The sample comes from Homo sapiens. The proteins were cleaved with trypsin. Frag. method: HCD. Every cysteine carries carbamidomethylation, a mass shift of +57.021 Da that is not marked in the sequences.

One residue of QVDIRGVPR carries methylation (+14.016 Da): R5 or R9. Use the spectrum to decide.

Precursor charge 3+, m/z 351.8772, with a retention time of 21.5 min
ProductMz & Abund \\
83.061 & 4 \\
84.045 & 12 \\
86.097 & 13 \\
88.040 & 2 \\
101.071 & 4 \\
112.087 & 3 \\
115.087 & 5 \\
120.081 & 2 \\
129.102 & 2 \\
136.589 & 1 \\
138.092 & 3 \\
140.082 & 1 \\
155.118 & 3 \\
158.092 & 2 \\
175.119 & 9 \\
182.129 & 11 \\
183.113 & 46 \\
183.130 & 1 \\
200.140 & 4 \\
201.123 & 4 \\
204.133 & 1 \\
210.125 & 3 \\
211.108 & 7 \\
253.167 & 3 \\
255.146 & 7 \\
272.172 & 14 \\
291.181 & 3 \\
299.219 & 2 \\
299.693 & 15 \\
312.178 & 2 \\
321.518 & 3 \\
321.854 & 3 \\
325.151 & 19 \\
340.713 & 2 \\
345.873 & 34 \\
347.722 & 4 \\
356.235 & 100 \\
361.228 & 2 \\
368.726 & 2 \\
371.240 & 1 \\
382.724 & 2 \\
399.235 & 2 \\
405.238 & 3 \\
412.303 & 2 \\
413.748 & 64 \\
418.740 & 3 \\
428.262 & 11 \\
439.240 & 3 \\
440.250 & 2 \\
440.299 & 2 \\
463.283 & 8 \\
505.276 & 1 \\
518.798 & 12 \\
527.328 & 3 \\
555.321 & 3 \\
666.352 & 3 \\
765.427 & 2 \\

R5 is the modified position, so the peptide reads QVDIR[Methyl]GVPR. With the modification on R5 there is a fit to y1 at 175.119, y2 at 272.172 and y4 at 428.262; with it on R9 there is not.

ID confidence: 99%
Identified fragments: y1 at 175.119, y2 at 272.172, y2++ at 136.589, y3 at 371.240, y4 at 428.262, y5++ at 299.693, y6++ at 356.235, y7++ at 413.748, y8++ at 463.283, y1-NH3 at 158.092, y2-NH3 at 255.146, y5-NH3++ at 291.181, y6-NH3++ at 347.722, y7-NH3++ at 405.238, b2-H2O at 210.125, b2-NH3 at 211.108, b3-H2O at 325.151, b6-NH3 at 666.352, b7-NH3 at 765.427, b7-H2O++ at 382.724, a1 at 101.071, a2 at 200.140, precursor-H2O+++ at 345.873, internal-DIR[Methyl] at 399.235, internal-IR[Methyl]GV at 440.299, imm(Q-NH3) at 84.045, imm(L/I) at 86.097, imm(D) at 88.040, imm(R-NH3) at 112.087